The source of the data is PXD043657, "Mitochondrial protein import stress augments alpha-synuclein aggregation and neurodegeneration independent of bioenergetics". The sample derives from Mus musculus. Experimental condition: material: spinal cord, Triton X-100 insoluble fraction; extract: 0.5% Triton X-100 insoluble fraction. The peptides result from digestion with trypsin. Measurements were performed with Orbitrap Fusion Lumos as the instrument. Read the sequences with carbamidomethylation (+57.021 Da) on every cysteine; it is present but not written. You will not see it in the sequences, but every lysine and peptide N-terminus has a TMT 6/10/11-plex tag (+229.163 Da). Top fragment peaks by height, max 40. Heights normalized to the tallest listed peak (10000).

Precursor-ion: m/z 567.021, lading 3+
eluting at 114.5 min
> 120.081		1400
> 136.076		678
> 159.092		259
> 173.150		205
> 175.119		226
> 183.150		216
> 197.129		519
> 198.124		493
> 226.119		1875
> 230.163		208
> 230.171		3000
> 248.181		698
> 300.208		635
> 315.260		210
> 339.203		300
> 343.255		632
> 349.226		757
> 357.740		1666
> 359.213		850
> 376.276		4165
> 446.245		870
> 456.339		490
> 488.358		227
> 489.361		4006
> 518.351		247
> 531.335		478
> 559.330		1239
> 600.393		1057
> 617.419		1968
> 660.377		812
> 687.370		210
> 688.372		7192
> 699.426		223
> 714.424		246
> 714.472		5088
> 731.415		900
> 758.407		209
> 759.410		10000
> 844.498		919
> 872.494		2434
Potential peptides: {"ESLEAILPQLK": "99%"}
Chemical formula: C72[13C]8H137N15[15N]2O22
Bonds covered: 10 of 10
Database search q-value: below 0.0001
Measured neutral mass: 1698.041 Da
Stretches of unproven order: none
Assigned peaks: 198.12 is internal PQ-CO | 226.12 is internal PQ | 230.17 is intact tag | 339.20 is internal LPQ | 349.23 is y4-NH3++ | 357.74 is y4++ | 359.21 is b1 | 376.28 is y1 | 446.25 is b2 | 489.36 is y2 | 531.34 is a3 | 559.33 is b3 | 600.39 is y3-NH3 | 617.42 is y3 | 660.38 is a4 | 688.37 is b4 | 714.47 is y4 | 731.42 is a5 | 759.41 is b5 | 844.50 is a6 | 872.49 is b6